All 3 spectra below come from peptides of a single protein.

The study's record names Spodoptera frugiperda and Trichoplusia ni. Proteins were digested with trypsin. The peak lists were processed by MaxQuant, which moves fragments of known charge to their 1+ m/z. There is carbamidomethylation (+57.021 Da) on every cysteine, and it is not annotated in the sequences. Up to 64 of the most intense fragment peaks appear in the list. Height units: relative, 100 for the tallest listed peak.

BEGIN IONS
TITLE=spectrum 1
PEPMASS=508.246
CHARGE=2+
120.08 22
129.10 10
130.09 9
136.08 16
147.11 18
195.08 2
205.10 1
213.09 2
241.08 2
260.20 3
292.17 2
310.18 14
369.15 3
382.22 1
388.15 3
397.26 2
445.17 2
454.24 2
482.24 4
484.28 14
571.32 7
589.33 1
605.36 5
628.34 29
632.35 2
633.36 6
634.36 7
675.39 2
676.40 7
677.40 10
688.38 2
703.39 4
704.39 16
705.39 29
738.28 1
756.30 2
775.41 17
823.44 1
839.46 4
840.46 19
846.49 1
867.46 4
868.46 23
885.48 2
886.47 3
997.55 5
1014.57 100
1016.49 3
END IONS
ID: (pyro)-QEFGSSHIK (99%)
Fragment ions: 147.11 (y1), 260.20 (y2), 397.26 (y3), 571.32 (y5), 628.34 (y6), 775.41 (y7), 241.08 (b2), 388.15 (b3), 445.17 (b4), 756.30 (b7), 129.10 (y1-H2O), 130.09 (y1-NH3), 738.28 (b7-H2O), 213.09 (a2), 369.15 (int(GSSH)), 120.08 (imm(F))

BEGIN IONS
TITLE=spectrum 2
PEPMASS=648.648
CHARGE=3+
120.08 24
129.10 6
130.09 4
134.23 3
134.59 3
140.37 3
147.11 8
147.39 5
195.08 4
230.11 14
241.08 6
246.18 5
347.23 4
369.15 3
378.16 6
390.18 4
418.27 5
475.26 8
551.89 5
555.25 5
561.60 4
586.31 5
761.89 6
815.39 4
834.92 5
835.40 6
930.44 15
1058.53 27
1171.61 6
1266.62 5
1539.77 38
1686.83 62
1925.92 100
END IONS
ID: QEFGSSHIKDEMHATVK (99%)
Fragment ions: 147.11 (y1), 246.18 (y2), 347.23 (y3), 418.27 (y4), 930.44 (y8), 1058.53 (y9), 1171.61 (y10), 586.31 (y10^2), 1539.77 (y14), 1686.83 (y15), 129.10 (y1-H2O), 130.09 (y1-NH3), 834.92 (y15-H2O^2), 835.40 (y15-NH3^2), 241.08 (b2-NH3), 378.16 (b7-H2O^2), 230.11 (a2), 369.15 (int(GSSH)), 120.08 (imm(F))

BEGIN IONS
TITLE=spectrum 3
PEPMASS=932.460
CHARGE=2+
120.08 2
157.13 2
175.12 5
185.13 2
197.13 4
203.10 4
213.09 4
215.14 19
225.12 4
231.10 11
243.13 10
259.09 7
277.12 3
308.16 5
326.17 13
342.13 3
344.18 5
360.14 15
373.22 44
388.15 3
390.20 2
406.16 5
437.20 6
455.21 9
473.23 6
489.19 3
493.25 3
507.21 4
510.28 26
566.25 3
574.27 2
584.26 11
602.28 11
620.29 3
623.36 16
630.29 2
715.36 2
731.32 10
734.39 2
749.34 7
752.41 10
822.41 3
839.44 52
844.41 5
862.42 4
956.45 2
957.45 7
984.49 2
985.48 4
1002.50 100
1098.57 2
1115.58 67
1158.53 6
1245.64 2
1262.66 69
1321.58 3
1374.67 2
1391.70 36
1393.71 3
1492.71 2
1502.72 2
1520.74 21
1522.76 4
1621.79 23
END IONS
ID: ELTEEFLYSEIHPTR (99%)
Fragment ions: 175.12 (y1), 373.22 (y3), 510.28 (y4), 623.36 (y5), 752.41 (y6), 839.44 (y7), 1002.50 (y8), 1115.58 (y9), 1262.66 (y10), 1391.70 (y11), 1520.74 (y12), 1621.79 (y13), 243.13 (b2), 344.18 (b3), 473.23 (b4), 749.34 (b6), 862.42 (b7), 493.25 (y4-NH3), 734.39 (y6-H2O), 822.41 (y7-NH3), 984.49 (y8-H2O), 985.48 (y8-NH3), 1245.64 (y10-NH3), 1374.67 (y11-NH3), 1502.72 (y12-H2O), 225.12 (b2-H2O), 326.17 (b3-H2O), 455.21 (b4-H2O), 584.26 (b5-H2O), 731.32 (b6-H2O), 844.41 (b7-H2O), 215.14 (a2), 203.10 (int(TE-CO)), 213.09 (int(TE-H2O)), 231.10 (int(TE)), 259.09 (int(EE)), 277.12 (int(EF)), 342.13 (int(TEE-H2O)), 360.14 (int(TEE)), 388.15 (int(EEF-H2O)), 390.20 (int(EFL)), 406.16 (int(EEF)), 507.21 (int(TEEF)), 120.08 (imm(F))

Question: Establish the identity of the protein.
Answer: Twinfilin (LOC113495027, A0A7E5VM58, Trichoplusia ni).

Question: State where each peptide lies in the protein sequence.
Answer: QEFGSSHIK (110-118), QEFGSSHIKDEMHATVK (110-126), ELTEEFLYSEIHPTR (301-315).

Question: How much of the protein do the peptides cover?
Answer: Out of 343 residues, 32; that is 9%.